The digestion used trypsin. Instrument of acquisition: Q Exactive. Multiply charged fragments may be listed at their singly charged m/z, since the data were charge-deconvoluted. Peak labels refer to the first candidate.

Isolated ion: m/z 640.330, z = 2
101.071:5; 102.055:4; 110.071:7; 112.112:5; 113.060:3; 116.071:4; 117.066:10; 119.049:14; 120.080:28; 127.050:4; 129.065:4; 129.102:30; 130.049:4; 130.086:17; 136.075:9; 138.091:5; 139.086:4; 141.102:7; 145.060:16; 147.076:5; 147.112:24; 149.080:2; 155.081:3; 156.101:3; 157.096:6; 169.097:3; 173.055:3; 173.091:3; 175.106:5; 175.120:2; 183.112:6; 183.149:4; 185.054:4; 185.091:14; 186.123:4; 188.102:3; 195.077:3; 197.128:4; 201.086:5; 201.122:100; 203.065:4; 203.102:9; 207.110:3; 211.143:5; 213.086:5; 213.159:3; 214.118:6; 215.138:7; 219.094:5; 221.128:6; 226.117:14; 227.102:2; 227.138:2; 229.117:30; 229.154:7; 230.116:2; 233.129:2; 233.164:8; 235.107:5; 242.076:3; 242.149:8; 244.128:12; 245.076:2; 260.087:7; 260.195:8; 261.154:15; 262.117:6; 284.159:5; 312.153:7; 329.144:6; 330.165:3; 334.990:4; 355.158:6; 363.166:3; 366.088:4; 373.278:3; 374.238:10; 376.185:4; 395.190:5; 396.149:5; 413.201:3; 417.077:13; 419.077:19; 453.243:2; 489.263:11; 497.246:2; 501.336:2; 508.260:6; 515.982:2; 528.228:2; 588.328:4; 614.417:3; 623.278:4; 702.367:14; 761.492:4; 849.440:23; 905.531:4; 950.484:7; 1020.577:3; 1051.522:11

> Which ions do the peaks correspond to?
147.112 = y1+ +K | 261.154 = y2+ +N | 374.238 = y3+ +L | 489.263 = y4+ +D | 588.328 = y5+ +V | 702.367 = y6+ +N | 849.440 = y7+ +F | 950.484 = y8+ +T | 1051.522 = y9+ +T | 229.117 = b2+ +DL | 330.165 = b3+ +T | 129.102 = y1-H2O+ | 130.086 = y1-NH3+ | 244.128 = y2-NH3+ | 312.153 = b3-H2O+ | 413.201 = b4-H2O+ | 201.122 = a2+ | 175.106 = TT-CO internal | 185.091 = TT-H2O internal | 186.123 = NV-CO internal | 197.128 = LT-H2O internal | 203.102 = TT internal | 214.118 = NV internal | 215.138 = LT internal | 262.117 = FN internal | 329.144 = NVD internal | 363.166 = TFN internal | 120.080 = imm F

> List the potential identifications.
DLTTFNVDLNK
ID confidence: confident, 99%

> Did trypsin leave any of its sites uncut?
None.